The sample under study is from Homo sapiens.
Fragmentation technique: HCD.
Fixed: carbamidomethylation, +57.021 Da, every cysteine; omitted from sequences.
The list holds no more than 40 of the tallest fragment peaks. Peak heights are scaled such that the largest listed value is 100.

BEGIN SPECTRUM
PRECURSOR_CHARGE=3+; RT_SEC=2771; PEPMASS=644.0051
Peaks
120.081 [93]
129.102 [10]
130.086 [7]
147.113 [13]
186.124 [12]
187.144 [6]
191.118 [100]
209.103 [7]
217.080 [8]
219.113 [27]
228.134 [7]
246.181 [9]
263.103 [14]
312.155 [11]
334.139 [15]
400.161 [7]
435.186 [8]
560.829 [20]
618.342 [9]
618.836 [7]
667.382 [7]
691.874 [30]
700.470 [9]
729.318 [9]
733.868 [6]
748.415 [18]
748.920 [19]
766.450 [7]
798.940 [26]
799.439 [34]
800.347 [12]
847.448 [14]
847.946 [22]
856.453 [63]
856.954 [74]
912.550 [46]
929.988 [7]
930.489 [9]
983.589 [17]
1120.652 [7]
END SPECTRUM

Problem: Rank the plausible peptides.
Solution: AFDTLFDHAPDKLNVVK
Conf.: 99%

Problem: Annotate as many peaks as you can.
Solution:
  120.081 imm. F
  129.102 y1-H2O
  130.086 y1-NH3
  147.113 y1
  191.118 a2
  209.103 internal-HA
  217.080 internal-DT
  219.113 b2
  228.134 internal-LN
  246.181 y2
  263.103 internal-FD
  334.139 b3
  400.161 internal-FDH
  435.186 b4
  560.829 y10^2
  618.342 y11^2
  691.874 y12^2
  700.470 y6
  748.415 y13^2
  748.920 y13^2 13C
  798.940 y14^2
  799.439 y14^2 13C
  847.448 y15-H2O^2
  847.946 y15-NH3^2
  856.453 y15^2
  856.954 y15^2 13C
  912.550 y8
  929.988 y16^2
  930.489 y16^2 13C
  983.589 y9
  1120.652 y10